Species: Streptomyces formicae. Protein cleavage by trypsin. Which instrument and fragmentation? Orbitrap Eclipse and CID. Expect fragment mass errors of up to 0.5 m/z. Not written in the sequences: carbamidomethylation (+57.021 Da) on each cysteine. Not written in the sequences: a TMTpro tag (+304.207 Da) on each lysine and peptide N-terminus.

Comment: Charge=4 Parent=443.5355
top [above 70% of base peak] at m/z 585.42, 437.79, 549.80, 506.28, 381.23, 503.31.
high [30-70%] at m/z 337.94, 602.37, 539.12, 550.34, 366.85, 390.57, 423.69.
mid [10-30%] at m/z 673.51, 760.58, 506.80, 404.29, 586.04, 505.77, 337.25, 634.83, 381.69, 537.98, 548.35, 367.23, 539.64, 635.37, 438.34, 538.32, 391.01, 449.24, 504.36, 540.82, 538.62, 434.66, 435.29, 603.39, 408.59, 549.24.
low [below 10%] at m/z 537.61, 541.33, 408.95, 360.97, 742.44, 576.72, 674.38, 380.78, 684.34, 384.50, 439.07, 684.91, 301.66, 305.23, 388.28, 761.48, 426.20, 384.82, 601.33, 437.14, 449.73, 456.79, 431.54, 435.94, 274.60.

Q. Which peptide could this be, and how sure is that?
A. VVVASHLGRPK [confident, 99%]

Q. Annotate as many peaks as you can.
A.
m/z 337.94: y6^3
m/z 366.85: y7^3
m/z 380.78: b5^2
m/z 390.57: y8^3
m/z 404.29: b1
m/z 423.69: y9^3
m/z 437.79: y5^2
m/z 449.24: b6^2
m/z 503.31: b2
m/z 504.36: b2 iso1
m/z 505.77: b7^2
m/z 506.80: y6^2
m/z 548.35: y2
m/z 549.80: y7^2
m/z 585.42: y8^2
m/z 602.37: b3
m/z 603.39: b3 iso1
m/z 634.83: y9^2
m/z 673.51: b4
m/z 674.38: b4 iso1
m/z 684.34: y10^2
m/z 742.44: b5-H2O
m/z 760.58: b5

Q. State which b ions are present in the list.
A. b1, b2, b3, b4, b5, b6 and b7.

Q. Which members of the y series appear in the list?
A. y2, y5, y6, y7, y8, y9 and y10.

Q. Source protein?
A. Phosphoglycerate kinase (pgk, A0ABY3WSF7), residues 55 to 65.